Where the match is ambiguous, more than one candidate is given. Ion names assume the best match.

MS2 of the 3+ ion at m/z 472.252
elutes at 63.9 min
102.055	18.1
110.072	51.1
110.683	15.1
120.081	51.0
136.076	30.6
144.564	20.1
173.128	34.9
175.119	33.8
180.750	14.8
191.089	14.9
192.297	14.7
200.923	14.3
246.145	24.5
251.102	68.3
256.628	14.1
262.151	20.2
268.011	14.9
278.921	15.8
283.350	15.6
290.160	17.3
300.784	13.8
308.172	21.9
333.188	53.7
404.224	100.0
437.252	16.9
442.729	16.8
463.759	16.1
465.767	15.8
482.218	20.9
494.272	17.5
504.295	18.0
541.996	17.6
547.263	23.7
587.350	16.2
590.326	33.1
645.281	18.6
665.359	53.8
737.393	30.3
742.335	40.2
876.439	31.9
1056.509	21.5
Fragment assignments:
* 102.055 = a1+
* 110.072 = imm H
* 120.081 = imm F
* 175.119 = y1+
* 262.151 = y2+
* 308.172 = int GIH
* 333.188 = y3+
* 404.224 = y4+
* 494.272 = y9++
* 547.263 = b5-H2O+
* 590.326 = y6+
* 737.393 = y7+
Shortlist:
1. EQGIHIFSVAASR (0.99)
Molecular formula: C62H99N19O19
Intensity explained: 41%
Backbone bonds with an ion: 7 of 12
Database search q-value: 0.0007
Protein's organism: Dicentrarchus labrax
Neutral mass: 1413.734 Da
Stretches of unproven order: E1-I4, H5-I6, S8-V9

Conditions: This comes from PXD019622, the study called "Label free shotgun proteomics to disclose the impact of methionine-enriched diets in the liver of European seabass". The origin of the sample is Dicentrarchus labrax. Sample details: material: liver; time: 85 days of feeding. Proteins were proteolysed with trypsin. Mass spectrometer used: Q Exactive.